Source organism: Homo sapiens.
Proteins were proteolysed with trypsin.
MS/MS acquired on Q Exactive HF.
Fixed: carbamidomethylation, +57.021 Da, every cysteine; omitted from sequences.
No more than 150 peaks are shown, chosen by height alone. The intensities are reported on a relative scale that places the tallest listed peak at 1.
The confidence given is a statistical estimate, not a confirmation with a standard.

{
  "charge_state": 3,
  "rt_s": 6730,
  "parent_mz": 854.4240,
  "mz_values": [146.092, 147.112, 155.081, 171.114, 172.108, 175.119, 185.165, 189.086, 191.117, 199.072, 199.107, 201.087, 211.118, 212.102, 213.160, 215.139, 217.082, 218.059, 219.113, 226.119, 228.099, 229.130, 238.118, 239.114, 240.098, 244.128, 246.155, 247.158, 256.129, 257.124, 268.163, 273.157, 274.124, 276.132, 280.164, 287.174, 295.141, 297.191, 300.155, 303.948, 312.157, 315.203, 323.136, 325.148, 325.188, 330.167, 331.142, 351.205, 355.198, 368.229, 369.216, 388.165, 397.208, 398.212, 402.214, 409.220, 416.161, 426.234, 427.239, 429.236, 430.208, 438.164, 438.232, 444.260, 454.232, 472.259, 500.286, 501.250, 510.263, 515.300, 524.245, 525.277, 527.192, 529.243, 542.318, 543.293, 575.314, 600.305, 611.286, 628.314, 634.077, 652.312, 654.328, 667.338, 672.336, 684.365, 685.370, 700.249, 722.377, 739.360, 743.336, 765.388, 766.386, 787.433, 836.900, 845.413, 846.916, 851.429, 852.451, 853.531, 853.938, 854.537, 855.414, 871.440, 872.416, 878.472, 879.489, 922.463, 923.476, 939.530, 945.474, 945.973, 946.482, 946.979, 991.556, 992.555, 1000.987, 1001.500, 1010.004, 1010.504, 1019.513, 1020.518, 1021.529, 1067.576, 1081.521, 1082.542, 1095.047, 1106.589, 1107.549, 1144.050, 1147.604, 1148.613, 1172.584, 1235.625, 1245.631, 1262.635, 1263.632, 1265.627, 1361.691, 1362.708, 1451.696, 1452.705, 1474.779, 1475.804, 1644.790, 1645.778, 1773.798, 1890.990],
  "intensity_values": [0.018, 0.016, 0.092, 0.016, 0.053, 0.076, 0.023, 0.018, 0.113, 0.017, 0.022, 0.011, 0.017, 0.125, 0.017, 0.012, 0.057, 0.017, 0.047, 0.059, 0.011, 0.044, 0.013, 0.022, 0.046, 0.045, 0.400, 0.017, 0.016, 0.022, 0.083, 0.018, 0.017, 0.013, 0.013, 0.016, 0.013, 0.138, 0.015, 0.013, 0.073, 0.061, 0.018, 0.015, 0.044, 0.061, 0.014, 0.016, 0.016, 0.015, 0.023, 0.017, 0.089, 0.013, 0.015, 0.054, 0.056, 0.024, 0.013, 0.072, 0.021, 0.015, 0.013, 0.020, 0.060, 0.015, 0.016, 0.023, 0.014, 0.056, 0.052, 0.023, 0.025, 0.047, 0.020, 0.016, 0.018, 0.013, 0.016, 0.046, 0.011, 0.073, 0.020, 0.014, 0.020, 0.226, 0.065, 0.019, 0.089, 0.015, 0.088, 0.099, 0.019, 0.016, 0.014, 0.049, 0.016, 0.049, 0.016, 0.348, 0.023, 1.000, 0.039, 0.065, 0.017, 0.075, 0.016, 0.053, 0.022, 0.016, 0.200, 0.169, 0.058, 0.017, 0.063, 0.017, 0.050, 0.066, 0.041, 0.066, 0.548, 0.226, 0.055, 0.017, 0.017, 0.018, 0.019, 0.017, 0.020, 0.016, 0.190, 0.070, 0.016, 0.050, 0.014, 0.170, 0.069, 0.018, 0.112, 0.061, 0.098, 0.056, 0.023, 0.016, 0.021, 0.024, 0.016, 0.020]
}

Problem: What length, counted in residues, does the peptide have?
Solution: Length: 24 residues.

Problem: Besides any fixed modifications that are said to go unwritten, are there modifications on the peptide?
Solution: The answer is no.

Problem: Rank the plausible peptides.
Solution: AFGPGLEPTGCIVDKPAEFTIDAR, 99%

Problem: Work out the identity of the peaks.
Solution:
ion	m/z
internal GP	155.081
internal GL	171.114
y_1	175.119
internal IV-CO	185.165
a_2	191.117
internal PT	199.107
internal AE	201.087
internal GPG	212.102
internal IV	213.160
internal TI	215.139
internal GC	218.059
b_2	219.113
y_2-NH3	229.130
internal PTG-H2O	238.118
internal DK	244.128
y_2	246.155
y_2 isotope	247.158
internal PTG	256.129
internal PGL	268.163
internal CI	274.124
b_3	276.132
internal KPA	297.191
internal GLE	300.155
internal TID-H2O	312.157
internal GPGL	325.188
internal TID	330.167
internal GCI	331.142
internal PGLE	397.208
internal PGLE isotope	398.212
a_5	402.214
internal PTGC	416.161
internal KPAE	426.234
internal KPAE isotope	427.239
b_5	430.208
y_9-H2O(2+)	501.250
y_9(2+)	510.263
a_6	515.300
b_6-H2O	525.277
internal PTGCI	529.243
b_6	543.293
y_5	575.314
internal PTGCIV	628.314
b_7-H2O	654.328
b_7	672.336
y_6	722.377
b_17-H2O(2+)	846.916
y_7	851.429
y_8	922.463
y_17(2+)	945.474
y_17(2+) isotope	945.973
y_17(2+) 2nd isotope	946.482
y_17(2+) 3rd isotope	946.979
y_18-H2O(2+)	1000.987
y_18(2+)	1010.004
y_18(2+) isotope	1010.504
y_9	1019.513
y_9 isotope	1020.518
y_9 2nd isotope	1021.529
y_20(2+)	1095.047
y_10	1147.604
y_10 isotope	1148.613
y_23(2+)	1245.631
y_11	1262.635
y_11 isotope	1263.632
y_12	1361.691
y_13	1474.779

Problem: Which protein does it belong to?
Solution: Filamin-C (FLNC, Q14315), residues 672 to 695.

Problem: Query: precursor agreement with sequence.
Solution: Calc. m/z 854.4283, error -5.1 ppm.

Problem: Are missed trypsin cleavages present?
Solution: No, none.

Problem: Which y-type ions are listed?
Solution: y1, y2, y5, y6, y7, y8, y9, y10, y11, y12, y13, y17, y18, y20 and y23.